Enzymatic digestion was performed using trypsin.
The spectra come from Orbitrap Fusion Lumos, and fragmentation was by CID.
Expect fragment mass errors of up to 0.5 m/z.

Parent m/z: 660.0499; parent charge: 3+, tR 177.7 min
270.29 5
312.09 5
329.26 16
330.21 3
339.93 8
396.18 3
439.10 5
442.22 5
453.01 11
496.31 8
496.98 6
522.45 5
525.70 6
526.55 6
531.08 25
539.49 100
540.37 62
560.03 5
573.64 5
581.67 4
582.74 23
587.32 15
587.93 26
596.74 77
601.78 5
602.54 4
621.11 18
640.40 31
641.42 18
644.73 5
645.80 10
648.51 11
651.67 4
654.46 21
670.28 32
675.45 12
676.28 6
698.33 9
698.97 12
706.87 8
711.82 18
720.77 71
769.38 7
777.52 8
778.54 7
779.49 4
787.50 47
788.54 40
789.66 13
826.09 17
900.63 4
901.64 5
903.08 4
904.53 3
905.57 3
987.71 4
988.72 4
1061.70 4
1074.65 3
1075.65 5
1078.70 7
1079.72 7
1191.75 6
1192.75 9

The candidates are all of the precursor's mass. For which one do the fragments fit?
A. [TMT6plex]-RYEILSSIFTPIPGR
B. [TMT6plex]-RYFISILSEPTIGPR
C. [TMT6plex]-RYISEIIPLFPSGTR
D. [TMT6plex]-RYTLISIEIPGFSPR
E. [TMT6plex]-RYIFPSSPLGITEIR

A - [TMT6plex]-RYEILSSIFTPIPGR. b and y ions matched: 20 for A, 6 for B, 5 for C, 2 for D and 3 for E.

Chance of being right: 99%
Peak assignments:
270.29  y5++
329.26  y3
339.93  b3++
453.01  b5++
496.31  b6++
531.08  b7-H2O++
539.49  y5
587.32  b8-H2O++
596.74  b8++
640.40  y6
654.46  prec-H2O+++
670.28  b9++
711.82  b10-H2O++ or b10-NH3++
720.77  b10++
787.50  y7
900.63  y8
904.53  b5
987.71  y9
1074.65  y10
1078.70  b7
1191.75  b8